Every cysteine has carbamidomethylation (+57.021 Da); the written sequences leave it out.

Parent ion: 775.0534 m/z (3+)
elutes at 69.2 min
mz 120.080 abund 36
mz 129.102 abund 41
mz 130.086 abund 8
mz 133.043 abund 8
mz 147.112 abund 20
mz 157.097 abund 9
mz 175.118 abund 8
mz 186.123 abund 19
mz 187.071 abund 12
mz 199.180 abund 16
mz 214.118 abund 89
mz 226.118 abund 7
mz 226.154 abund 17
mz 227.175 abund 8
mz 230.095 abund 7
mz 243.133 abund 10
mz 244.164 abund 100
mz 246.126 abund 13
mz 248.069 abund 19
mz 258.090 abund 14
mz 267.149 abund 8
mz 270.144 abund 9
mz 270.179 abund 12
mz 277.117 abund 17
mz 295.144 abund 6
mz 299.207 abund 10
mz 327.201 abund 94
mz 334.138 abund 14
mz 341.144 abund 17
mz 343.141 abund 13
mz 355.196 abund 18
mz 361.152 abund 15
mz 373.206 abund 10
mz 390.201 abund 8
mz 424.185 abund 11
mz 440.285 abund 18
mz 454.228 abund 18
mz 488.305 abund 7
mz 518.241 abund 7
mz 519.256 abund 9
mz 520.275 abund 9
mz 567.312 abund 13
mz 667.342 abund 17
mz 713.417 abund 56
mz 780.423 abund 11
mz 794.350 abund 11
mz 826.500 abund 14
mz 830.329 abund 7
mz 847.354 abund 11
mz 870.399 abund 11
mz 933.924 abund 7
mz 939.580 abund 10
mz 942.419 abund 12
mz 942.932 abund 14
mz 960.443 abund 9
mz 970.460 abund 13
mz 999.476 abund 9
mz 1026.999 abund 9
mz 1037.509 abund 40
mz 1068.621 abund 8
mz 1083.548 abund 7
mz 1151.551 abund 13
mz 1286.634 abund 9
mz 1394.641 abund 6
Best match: [Carbamyl]-GLLLSCIEDKNPCIFFEPK
Probability correct: 99%
Mods: carbamylation on the N-terminus
Formula: C104H163N25O31S2
Theoretical neutral mass: 2322.1388 Da
Precursor mass error: -0.2 ppm
Intensity explained: 69%
Backbone bonds with an ion: 11 of 18
Precursor neutral mass: 2322.138 Da
Order taken from the database: G1-L2, S5-K10, P12-C13
Assigned peaks:
120.080: imm F
129.102: y1-H2O
130.086: y1-NH3
133.043: imm C(cam)
147.112: y1
186.123: a2
199.180: internal LL-CO
214.118: b2
226.154: y2-H2O
227.175: internal LL
230.095: internal PC-CO
243.133: internal IE
244.164: y2
248.069: internal SC
258.090: internal PC
267.149: internal FF-CO
277.117: internal FE
295.144: internal FF
299.207: a3
327.201: b3
343.141: internal LSC-H2O
355.196: y3-H2O
361.152: internal LSC
373.206: y3
424.185: internal FFE
440.285: b4
518.241: internal PCIF
519.256: y8++
520.275: y4
667.342: y5
780.423: y6
794.350: internal PCIFFE
933.924: y15-NH3++
1037.509: y8
1151.551: y9
1286.634: b11

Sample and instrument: Sample source (organism): Homo sapiens. The sample: clinical group: histologically normal; time: fetal; material: testis; extract: basic reversed-phase peptide fractionation; method: basic reversed-phase fractionation, LTQ Orbitrap Elite; fraction: 17. Enzymatic digestion was performed using trypsin. For these spectra the fragmentation method was HCD.